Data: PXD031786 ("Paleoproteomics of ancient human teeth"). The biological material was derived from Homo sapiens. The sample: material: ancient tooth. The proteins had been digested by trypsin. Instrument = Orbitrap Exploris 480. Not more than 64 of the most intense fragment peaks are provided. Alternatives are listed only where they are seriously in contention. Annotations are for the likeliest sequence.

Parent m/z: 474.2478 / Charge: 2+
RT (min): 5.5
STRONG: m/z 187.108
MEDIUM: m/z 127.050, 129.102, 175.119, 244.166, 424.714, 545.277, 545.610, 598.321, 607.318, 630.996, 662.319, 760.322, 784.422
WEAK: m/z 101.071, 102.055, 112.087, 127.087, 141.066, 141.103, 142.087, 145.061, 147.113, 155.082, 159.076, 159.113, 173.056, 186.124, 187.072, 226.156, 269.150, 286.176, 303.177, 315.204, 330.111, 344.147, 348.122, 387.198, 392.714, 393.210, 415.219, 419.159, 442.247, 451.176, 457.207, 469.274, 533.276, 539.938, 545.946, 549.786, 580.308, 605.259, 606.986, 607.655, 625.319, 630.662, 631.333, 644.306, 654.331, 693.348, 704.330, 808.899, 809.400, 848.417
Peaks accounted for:
  147.113 y1 +K
  244.166 y2 +P
  315.204 y3 +A
  533.276 y5 +AM(ox)
  662.319 y6 +E
  848.417 y7 +K(cm)
  424.714 y7(2+)
  286.176 b2 +VK(cm)
  415.219 b3 +E
  704.330 b6 +AM(ox)A
  129.102 y1-18
  226.156 y2-18
  469.274 y5-64
  598.321 y6-64
  644.306 y6-18
  784.422 y7-64
  392.714 y7-64(2+)
  269.150 b2-17
  442.247 prec-64(2+)
  330.111 EAM(ox)-18 internal
  348.122 EAM(ox) internal
  419.159 EAM(ox)A internal
  102.055 immonium E
Top hit: VK(cm)EAM(ox)APK 0.75; else none of these 0.25
Neutral mass: 946.481 Da